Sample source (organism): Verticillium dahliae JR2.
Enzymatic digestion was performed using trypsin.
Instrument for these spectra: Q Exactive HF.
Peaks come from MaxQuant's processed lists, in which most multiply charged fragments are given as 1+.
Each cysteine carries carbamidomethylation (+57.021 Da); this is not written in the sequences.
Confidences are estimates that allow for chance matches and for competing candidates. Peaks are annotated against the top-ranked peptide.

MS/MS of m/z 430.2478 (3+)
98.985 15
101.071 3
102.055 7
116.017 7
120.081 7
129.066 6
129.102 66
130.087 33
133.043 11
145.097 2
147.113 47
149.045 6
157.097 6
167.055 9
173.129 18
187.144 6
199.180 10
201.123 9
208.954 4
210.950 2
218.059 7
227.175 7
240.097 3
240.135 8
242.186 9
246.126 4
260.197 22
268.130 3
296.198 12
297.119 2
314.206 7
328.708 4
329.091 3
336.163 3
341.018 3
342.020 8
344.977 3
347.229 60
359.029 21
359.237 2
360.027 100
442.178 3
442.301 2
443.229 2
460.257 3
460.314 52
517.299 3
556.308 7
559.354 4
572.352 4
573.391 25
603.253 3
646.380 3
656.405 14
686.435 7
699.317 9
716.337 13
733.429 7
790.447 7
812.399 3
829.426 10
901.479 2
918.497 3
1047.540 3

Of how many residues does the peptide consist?
Length: 11 residues.

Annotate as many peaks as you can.
mz,ion
147.11,y1
260.20,y2
347.23,y3
460.31,y4
573.39,y5
733.43,y6
790.45,y7
918.50,y8
1047.54,y9
242.19,b2
556.31,b5
716.34,b6
829.43,b7
129.10,y1-H2O
130.09,y1-NH3
442.30,y4-H2O
901.48,y8-NH3
699.32,b6-NH3
812.40,b7-NH3
173.13,internal IS-CO
199.18,internal LI-CO
201.12,internal IS
218.06,internal GC
227.18,internal LI
296.20,internal LIS-H2O
314.21,internal LIS
101.07,Imm-Q
102.06,Imm-E
133.04,Imm-C(cam)

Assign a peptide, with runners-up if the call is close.
  LKEQGCLISIK (confidence 99%)